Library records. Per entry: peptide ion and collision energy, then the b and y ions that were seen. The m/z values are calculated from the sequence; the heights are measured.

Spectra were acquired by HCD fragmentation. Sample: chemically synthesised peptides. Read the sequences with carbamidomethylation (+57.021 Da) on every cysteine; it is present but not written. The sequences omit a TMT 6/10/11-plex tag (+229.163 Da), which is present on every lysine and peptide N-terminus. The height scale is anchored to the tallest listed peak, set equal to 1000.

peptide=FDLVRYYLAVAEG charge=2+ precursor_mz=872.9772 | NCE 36
- (276.119, 70) <y3>
- (377.239, 180) <b1>
- (492.266, 750) <b2>
- (512.295, 100) <b6^2>
- (593.827, 510) <b7^2>
- (605.350, 250) <b3>
- (650.369, 1000) <b8^2>
- (685.887, 300) <b9^2>
- (704.418, 210) <b4>
- (735.421, 730) <b10^2>
- (1041.536, 80) <y9>
- (1140.605, 70) <y10>
- (1186.646, 90) <b7>
- (1253.689, 400) <y11>
- (1299.730, 220) <b8>
- (1368.716, 240) <y12>
- (1469.835, 100) <b10>

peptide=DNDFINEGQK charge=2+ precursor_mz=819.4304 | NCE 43
- (345.197, 250) <b1>
- (376.276, 220) <y1>
- (459.240, 110) <b2>
- (504.334, 60) <y2>
- (561.356, 190) <y3>
- (574.267, 1000) <b3>
- (690.398, 60) <y4>
- (721.335, 310) <b4>
- (804.441, 90) <y5>
- (834.419, 100) <b5>
- (917.525, 30) <y6>
- (948.462, 80) <b6>
- (1064.594, 30) <y7>
- (1077.505, 30) <b7>
- (1134.526, 20) <b8>

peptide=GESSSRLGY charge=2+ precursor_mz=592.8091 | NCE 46
- (182.081, 610) <y1>
- (239.103, 340) <y2>
- (287.192, 320) <b1>
- (352.187, 70) <y3>
- (416.234, 840) <b2>
- (417.219, 380) <b6^2>
- (473.761, 40) <b7^2>
- (502.272, 190) <b8^2>
- (503.266, 810) <b3>
- (508.288, 90) <y4>
- (590.298, 1000) <b4>
- (595.320, 120) <y5>
- (677.330, 630) <b5>
- (682.352, 160) <y6>
- (769.384, 480) <y7>
- (898.427, 60) <y8>

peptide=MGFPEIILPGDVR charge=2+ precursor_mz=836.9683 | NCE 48
- (175.119, 410) <y1>
- (274.187, 1000) <y2>
- (361.211, 210) <b1>
- (418.232, 280) <b2>
- (543.289, 40) <y5>
- (565.301, 190) <b3>
- (656.373, 10) <y6>
- (662.353, 10) <b4>
- (791.396, 160) <b5>
- (882.541, 10) <y8>
- (904.480, 40) <b6>
- (1108.636, 10) <y10>

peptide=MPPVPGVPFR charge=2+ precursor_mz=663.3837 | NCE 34
- (175.119, 100) <y1>
- (336.695, 30) <y6^2>
- (361.211, 900) <b1>
- (419.240, 50) <y3>
- (434.756, 10) <y8^2>
- (458.263, 40) <b2>
- (483.282, 460) <y9^2>
- (518.309, 10) <y4>
- (672.383, 190) <y6>
- (771.451, 20) <y7>
- (808.459, 40) <b6>
- (868.504, 110) <y8>
- (907.527, 90) <b7>
- (965.557, 1000) <y9>
- (1151.648, 20) <b9>

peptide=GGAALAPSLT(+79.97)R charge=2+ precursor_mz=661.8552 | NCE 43
- (175.119, 390) <y1>
- (287.192, 110) <b1>
- (344.213, 120) <b2>
- (415.250, 360) <b3>
- (486.287, 1000) <b4>
- (599.371, 940) <b5>
- (670.409, 680) <b6>
- (854.493, 60) <b8>

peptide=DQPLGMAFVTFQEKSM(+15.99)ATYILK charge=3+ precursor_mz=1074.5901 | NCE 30
- (345.197, 710) <b1>
- (376.276, 1000) <y1>
- (473.256, 880) <b2>
- (489.360, 400) <y2>
- (602.444, 230) <y3>
- (683.393, 260) <b4>
- (740.414, 280) <b5>
- (764.962, 210) <y9^2>
- (829.484, 200) <y10^2>
- (866.555, 240) <y5>
- (871.455, 190) <b6>
- (937.592, 220) <y6>
- (942.492, 160) <b7>
- (1017.571, 250) <y13^2>
- (1026.055, 460) <b14^2>
- (1069.571, 870) <b15^2>
- (1089.560, 180) <b8>
- (1176.158, 190) <y16^2>
- (1188.628, 250) <b9>
- (1270.189, 150) <y18^2>
- (1367.205, 190) <b20^2>
- (1375.257, 390) <y20^2>
- (1423.747, 170) <b21^2>
- (1439.287, 160) <y21^2>

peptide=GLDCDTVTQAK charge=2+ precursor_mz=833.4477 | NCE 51
- (287.192, 1000) <b1>
- (376.276, 260) <y1>
- (400.276, 310) <b2>
- (447.313, 140) <y2>
- (515.303, 890) <b3>
- (575.371, 30) <y3>
- (675.333, 120) <b4>
- (676.419, 30) <y4>
- (790.360, 820) <b5>
- (891.408, 90) <b6>
- (990.476, 20) <b7>

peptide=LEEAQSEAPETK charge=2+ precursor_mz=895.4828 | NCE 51
- (343.254, 850) <b1>
- (376.276, 270) <y1>
- (472.297, 1000) <b2>
- (477.323, 200) <y2>
- (601.339, 770) <b3>
- (606.366, 40) <y3>
- (672.377, 270) <b4>
- (703.419, 100) <y4>
- (774.456, 20) <y5>
- (800.435, 170) <b5>
- (887.467, 50) <b6>
- (1016.510, 20) <b7>

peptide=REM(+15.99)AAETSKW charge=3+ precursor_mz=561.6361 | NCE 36
- (193.639, 90) <b1^2>
- (205.097, 160) <y1>
- (258.161, 190) <b2^2>
- (331.678, 70) <b3^2>
- (367.197, 70) <b4^2>
- (375.721, 30) <y4^2>
- (386.271, 80) <b1>
- (402.715, 80) <b5^2>
- (467.237, 230) <b6^2>
- (511.279, 60) <y7^2>
- (517.761, 50) <b7^2>
- (562.355, 440) <y2>
- (649.387, 1000) <y3>
- (662.349, 40) <b3>
- (733.386, 380) <b4>
- (739.906, 40) <b9^2>
- (750.435, 920) <y4>
- (804.424, 40) <b5>
- (879.477, 370) <y5>
- (933.466, 60) <b6>
- (950.514, 210) <y6>
- (1021.552, 140) <y7>
- (1121.546, 30) <b8>